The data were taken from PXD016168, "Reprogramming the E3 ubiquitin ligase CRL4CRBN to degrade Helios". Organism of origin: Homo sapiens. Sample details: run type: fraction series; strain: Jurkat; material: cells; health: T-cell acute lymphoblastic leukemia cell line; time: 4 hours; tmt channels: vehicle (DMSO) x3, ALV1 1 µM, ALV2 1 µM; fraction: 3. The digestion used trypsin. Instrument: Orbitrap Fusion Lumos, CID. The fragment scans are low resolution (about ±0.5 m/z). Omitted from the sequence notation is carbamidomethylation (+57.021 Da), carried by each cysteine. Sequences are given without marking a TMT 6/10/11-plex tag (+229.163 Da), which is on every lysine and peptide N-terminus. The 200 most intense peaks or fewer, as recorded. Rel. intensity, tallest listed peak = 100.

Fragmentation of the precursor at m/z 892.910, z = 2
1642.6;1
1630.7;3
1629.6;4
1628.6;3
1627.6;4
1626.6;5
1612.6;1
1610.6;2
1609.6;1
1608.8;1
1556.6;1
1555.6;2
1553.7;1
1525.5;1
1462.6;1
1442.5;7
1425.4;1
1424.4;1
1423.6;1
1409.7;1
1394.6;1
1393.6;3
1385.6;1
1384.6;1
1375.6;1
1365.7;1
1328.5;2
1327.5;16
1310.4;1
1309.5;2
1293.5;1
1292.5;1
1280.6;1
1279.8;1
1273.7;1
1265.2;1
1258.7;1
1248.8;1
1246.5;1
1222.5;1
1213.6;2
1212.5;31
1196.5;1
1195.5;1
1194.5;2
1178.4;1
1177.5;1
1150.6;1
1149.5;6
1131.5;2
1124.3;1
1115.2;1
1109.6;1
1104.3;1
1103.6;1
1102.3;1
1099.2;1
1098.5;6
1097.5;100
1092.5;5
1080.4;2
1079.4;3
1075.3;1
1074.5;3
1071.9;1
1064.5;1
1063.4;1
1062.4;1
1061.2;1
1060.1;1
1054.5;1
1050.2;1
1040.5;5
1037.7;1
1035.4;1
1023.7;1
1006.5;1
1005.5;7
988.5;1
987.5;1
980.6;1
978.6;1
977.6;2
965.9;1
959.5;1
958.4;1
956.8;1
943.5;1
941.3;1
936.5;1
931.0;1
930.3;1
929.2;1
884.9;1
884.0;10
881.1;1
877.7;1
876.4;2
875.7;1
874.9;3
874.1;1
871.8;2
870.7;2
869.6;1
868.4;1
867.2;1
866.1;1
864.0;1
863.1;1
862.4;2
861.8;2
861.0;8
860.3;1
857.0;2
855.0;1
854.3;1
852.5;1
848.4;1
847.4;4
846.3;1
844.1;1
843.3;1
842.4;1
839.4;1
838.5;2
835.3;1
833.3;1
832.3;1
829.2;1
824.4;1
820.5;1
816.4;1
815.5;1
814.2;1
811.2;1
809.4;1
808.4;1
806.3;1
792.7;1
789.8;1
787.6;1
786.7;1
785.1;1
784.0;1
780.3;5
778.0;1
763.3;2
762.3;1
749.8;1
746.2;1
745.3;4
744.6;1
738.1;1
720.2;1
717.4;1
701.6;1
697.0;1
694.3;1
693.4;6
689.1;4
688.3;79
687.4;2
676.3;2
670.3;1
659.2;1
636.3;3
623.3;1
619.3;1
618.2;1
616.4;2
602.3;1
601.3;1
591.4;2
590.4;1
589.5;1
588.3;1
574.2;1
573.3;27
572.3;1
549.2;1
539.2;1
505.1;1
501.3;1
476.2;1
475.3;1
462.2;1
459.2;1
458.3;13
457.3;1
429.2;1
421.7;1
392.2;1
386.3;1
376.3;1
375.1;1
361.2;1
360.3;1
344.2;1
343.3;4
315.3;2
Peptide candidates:
#1 LDDDGPYSGPFCGR (confidence 0.99)
PTMs: only the fixed ones | Chemical formula: C74[13C]4H114N19[15N]O26S | Monoisotopic mass: 1783.8038 Da | Matched intensity: 68% | Bonds covered: 9 of 13 | Source protein: SAM domain-containing protein SAMSN-1 (SAMSN1, Q9NSI8) | Position in protein: 154-167 | Stretches of unproven order: P6-Y7, P10-F11, C12-R14
Annotated peaks: 343.3 (b1); 458.3 (b2); 459.2 (b2 13C); 573.3 (b3); 574.2 (b3 13C); 636.3 (y5); 688.3 (b4); 693.4 (y6); 694.3 (y6 13C); 745.3 (b5); 746.2 (b5 13C); 780.3 (y7); 884.0 (precursor-H2O 2+); 1005.5 (b7); 1006.5 (b7 13C); 1040.5 (y9); 1074.5 (b8-H2O); 1075.3 (b8-H2O 13C); 1079.4 (y10-H2O); 1092.5 (b8); 1097.5 (y10); 1098.5 (y10 13C); 1149.5 (b9); 1150.6 (b9 13C); 1212.5 (y11); 1213.6 (y11 13C); 1327.5 (y12); 1328.5 (y12 13C); 1393.6 (b11); 1394.6 (b11 13C); 1442.5 (y13)